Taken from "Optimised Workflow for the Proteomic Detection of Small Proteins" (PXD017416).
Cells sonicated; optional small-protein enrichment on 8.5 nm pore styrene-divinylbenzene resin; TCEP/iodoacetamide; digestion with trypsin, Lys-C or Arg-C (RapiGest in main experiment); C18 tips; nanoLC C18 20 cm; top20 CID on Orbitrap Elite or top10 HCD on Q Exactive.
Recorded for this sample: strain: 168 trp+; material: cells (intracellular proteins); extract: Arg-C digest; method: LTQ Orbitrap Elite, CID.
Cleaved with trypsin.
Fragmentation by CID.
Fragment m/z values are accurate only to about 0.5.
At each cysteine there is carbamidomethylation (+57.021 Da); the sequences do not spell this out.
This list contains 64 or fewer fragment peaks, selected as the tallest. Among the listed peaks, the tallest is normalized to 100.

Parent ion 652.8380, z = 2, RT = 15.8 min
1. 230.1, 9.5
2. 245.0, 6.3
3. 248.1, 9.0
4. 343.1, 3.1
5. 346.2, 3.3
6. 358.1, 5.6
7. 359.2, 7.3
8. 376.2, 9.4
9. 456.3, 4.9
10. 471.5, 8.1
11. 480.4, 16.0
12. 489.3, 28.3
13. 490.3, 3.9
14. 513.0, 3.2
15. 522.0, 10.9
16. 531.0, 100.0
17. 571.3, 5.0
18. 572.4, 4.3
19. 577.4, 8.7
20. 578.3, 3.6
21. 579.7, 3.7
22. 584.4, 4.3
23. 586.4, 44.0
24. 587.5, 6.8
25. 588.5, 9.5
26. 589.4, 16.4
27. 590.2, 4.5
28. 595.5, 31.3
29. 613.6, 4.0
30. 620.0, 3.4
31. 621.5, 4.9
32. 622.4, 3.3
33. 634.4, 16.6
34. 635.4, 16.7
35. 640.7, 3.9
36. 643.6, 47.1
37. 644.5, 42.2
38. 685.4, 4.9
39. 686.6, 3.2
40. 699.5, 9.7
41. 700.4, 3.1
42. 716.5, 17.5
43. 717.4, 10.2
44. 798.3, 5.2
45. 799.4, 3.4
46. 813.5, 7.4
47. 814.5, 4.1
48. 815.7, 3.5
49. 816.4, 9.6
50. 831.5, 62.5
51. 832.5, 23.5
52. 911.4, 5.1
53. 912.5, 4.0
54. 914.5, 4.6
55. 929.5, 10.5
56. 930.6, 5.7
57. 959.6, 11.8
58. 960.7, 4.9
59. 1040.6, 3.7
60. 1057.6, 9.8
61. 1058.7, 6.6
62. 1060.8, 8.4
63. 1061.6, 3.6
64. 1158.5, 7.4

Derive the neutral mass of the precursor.
The value is 1303.661 Da, the product of (m/z − 1.00728) and 2.

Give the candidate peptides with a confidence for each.
DETKDQVLQTK [0.99]

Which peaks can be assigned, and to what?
[(531.0, "y9 2+"), (831.5, "y7"), (643.6, "parent-H2O 2+"), (586.4, "y10-H2O 2+"), (595.5, "y10 2+"), (489.3, "y4"), (832.5, "y7 iso1"), (716.5, "y6"), (589.4, "b5"), (480.4, "y8 2+"), (959.6, "y8"), (522.0, "y9-H2O 2+"), (929.5, "b8"), (1057.6, "b9"), (699.5, "y6-NH3"), (816.4, "b7"), (588.5, "y5"), (230.1, "y2-H2O"), (376.2, "y3"), (248.1, "y2"), (1060.8, "y9"), (471.5, "y8-H2O 2+ or y4-H2O"), (813.5, "y7-H2O"), (1158.5, "b10"), (1058.7, "b9 iso1"), (245.0, "b2"), (930.6, "b8 iso1"), (571.3, "b5-H2O"), (456.3, "b4-H2O"), (960.7, "y8 iso1"), (590.2, "b5 iso1"), (490.3, "y4 iso1"), (1040.6, "b9-NH3"), (1061.6, "y9 iso1"), (346.2, "b3")]

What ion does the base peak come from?
The peak at m/z 531.0 comes from y9 2+, that is, the last 9 residues (TKDQVLQTK), charge 2+.